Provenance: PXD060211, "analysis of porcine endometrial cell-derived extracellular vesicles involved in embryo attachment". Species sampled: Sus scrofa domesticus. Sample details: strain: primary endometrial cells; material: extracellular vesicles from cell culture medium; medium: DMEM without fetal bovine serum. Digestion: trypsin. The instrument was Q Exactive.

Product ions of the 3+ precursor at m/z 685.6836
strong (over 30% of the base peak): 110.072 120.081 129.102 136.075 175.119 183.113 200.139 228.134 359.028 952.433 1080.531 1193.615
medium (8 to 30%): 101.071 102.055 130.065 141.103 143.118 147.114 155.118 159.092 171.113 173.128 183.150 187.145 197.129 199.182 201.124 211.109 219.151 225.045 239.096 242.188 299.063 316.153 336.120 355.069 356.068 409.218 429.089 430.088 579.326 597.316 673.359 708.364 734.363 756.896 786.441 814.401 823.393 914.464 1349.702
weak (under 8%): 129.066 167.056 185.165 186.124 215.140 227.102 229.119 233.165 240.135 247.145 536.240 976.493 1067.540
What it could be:
#1 NLSLDYGVLKEDEGIAYR (very strong, 99%)
Molecular formula: C91H143N23O31
Theoretical neutral mass: 2054.0320 Da
Error: -1.5 ppm
Matched intensity: 42%
Cleavages seen: 12 of 17
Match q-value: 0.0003
Protein: Peroxiredoxin-2 (PRDX2, P52552)
Protein positions: 71-88
Organism: Sus scrofa
Neutral mass: 2054.029 Da
Peaks accounted for: y1 +R 175.119 | y3 +AY 409.218 | y5 +GI 579.326 | y6 +E 708.364 | y7 +D 823.393 | y8 +E 952.433 | y9 +K 1080.531 | y10 +L 1193.615 | y10++ 597.316 | y12 +GV 1349.702 | y13++ +Y 756.896 | y14++ +D 814.401 | y16++ +SL 914.464 | b2 +NL 228.134 | b2-NH3 211.109 | a2 200.139 | int SLD 316.153 | int DYG 336.120 | E immonium 102.055 | Y immonium 136.075